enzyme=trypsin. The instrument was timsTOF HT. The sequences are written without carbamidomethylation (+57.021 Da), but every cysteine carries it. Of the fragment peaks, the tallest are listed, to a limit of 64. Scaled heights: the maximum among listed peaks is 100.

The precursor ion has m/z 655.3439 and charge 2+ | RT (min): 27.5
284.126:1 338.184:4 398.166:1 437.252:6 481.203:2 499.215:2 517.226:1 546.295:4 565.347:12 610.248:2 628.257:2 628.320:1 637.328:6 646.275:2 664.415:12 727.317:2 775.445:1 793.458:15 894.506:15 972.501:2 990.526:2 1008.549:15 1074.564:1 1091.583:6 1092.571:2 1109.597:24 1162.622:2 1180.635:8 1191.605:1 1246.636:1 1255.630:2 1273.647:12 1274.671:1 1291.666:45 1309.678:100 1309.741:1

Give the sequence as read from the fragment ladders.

The precursor has m/z 655.3439 and charge 2+, which gives a neutral mass of 1308.673 Da.

Series: y; read from: C-terminus; start: water plus a proton (19.018):
y2 338.184: +319.166 = a gap (could be R + Y, in either order)
y3 437.252: +99.068 = V
y4 565.347: +128.095 = K
y5 664.415: +99.068 = V
y6 793.458: +129.043 = E
y7 894.506: +101.048 = T
y8 1008.549: +114.043 = N
y9 1109.597: +101.048 = T
y10 1180.635: +71.038 = A
Whole peptide (MH+) minus the last y ion: 129.05 = E

Here is the b series, read from the N-terminus and starting from a proton (1.007):
b ion 517.226: +516.219 = a gap, left open
b ion 646.275: +129.049 = E
b ion 972.501: +326.226 = a gap, left open
Step from the final b ion to the whole peptide (MH+ - H2O): 319.17 = a gap (could be R + Y, in either order)

So far the sequence reads EATNTEVKV<gap 319.166>, with masses in place of the unread parts.

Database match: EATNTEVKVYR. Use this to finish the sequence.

YR weighs 319.164, for the gap of 319.166.
Peptide mass: 1308.667 Da (calculated).

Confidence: 0.99
Annotated peaks: 1309.68: prec, 1109.60: y9, 894.51: y7, 793.46: y6, 1008.55: y8, 565.35: y4, 664.42: y5, 1180.64: y10, 437.25: y3, 1091.58: y9-H2O, 546.30: y9-H2O(2+), 338.18: y2, 499.22: b5-H2O, 1162.62: y10-H2O, 628.26: b6-H2O, 972.50: b9, 1092.57: y9-NH3, 646.28: b6, 517.23: b5, 398.17: b4-H2O, 284.13: b3-H2O, 775.45: y6-H2O